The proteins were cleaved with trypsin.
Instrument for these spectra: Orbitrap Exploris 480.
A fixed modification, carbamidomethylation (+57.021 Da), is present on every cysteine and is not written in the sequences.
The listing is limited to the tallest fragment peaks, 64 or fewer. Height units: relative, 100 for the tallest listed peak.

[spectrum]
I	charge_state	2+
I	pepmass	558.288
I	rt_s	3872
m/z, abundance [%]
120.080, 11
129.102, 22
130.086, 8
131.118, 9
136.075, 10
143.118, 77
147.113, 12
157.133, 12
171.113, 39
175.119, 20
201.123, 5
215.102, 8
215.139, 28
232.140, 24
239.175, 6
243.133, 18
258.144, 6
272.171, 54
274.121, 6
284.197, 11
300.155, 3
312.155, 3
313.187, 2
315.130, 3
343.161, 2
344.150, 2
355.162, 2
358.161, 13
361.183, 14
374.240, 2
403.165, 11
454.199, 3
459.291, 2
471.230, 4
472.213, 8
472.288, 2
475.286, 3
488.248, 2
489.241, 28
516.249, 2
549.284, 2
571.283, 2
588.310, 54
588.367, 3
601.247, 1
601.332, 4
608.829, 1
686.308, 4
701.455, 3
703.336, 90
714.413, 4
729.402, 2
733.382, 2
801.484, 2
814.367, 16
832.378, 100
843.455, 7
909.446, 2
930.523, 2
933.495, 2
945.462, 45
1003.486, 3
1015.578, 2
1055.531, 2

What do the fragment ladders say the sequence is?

Neutral mass 1114.561 Da (precursor m/z 558.288, 2+).

The y ladder begins at 19.018 (water plus a proton) and is read from the C-terminus:
y1 175.119: +156.101 = R
y2 232.140: +57.021 = G
y3 361.183: +129.043 = E
y4 489.241: +128.058 = Q
y5 588.310: +99.069 = V
y6 703.336: +115.026 = D
y7 832.378: +129.042 = E
y8 945.462: +113.084 = L/I
Spacing between the final y ion and MH+: 170.11 = a gap that could be A + V, or G + L/I

b ladder as read from the N-terminus, with a proton (1.007) as the base:
b2 171.113: +170.106 = a gap that could be A + V, or G + L/I
b3 284.197: +113.084 = L/I

The steps fix <170.106>LEDVQEGR, where a mass stands for residues that they leave open. Any L could be I.

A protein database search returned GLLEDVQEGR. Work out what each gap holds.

GL weighs 170.106, for the gap of 170.106.
The peptide's calculated mass is 1114.562 Da.

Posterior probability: 0.99
Marked peaks: 175.119 -> y1 +R | 232.140 -> y2 +G | 361.183 -> y3 +E | 489.241 -> y4 +Q | 588.310 -> y5 +V | 703.336 -> y6 +D | 832.378 -> y7 +E | 945.462 -> y8 +L | 171.113 -> b2 +GL | 284.197 -> b3 +L | 471.230 -> y4-H2O | 472.213 -> y4-NH3 | 571.283 -> y5-NH3 | 686.308 -> y6-NH3 | 814.367 -> y7-H2O | 143.118 -> a2 | 549.284 -> prec-H2O++ | 215.102 -> internal DV | 215.139 -> internal LE-CO | 243.133 -> internal LE | 315.130 -> internal QEG | 343.161 -> internal DVQ | 358.161 -> internal LED